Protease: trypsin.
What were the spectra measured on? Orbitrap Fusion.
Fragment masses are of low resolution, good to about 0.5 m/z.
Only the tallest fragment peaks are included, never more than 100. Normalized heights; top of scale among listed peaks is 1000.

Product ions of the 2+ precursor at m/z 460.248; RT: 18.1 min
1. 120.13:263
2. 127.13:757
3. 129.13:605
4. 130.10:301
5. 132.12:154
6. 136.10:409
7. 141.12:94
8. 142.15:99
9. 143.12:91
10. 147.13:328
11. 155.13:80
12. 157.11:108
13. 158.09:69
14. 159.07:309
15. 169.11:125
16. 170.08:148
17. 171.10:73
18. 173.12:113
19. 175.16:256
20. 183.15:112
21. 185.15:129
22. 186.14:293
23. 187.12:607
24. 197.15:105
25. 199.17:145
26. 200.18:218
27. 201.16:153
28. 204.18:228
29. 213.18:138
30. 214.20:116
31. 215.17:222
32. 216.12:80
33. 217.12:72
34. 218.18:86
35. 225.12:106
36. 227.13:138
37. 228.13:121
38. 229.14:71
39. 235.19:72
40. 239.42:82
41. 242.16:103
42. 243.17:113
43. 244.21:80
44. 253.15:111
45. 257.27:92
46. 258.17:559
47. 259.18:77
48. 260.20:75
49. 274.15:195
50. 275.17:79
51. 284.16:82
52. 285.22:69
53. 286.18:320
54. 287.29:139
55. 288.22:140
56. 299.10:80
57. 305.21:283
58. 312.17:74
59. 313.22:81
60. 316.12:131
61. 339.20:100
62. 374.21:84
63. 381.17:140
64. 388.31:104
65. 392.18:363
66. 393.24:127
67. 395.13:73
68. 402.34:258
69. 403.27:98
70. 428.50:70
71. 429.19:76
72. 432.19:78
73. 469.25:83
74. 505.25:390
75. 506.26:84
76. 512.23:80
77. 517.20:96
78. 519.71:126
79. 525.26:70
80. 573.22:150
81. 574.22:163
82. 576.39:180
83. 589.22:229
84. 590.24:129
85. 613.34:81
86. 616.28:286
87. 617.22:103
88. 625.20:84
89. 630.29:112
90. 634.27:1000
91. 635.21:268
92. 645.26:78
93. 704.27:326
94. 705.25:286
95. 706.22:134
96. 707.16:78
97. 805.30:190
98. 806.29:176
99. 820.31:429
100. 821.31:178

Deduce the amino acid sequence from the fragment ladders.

The precursor at m/z 460.248 with charge 2+ has a neutral mass of 918.481 Da.

y fragments, read from the C-terminus, starting with one water and one proton (19.018):
y1 147.13: +128.11 = K/Q
y2 204.18: +57.05 = G
y3 305.21: +101.03 = T
y4 392.18: +86.97 = S
y5 505.25: +113.07 = L/I
y6 634.27: +129.02 = E
y7 820.31: +186.04 = W
From the final y ion to the whole peptide (MH+): 99.18 = V

VWELSTGK, calculated mass 918.481 Da, is the peptide that was matched. These steps cannot tell L from I or K from Q.

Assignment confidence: 99%
Labelled peaks:
* 129.13 = y1-H2O
* 147.13 = y1
* 159.07 = W immonium
* 186.14 = y2-H2O
* 187.12 = y2-NH3
* 204.18 = y2
* 258.17 = a2
* 286.18 = b2
* 305.21 = y3
* 374.21 = y4-H2O
* 392.18 = y4
* 393.24 = y4 iso1
* 505.25 = y5
* 506.26 = y5 iso1
* 616.28 = y6-H2O
* 617.22 = y6-H2O iso1
* 634.27 = y6
* 635.21 = y6 iso1
* 820.31 = y7
* 821.31 = y7 iso1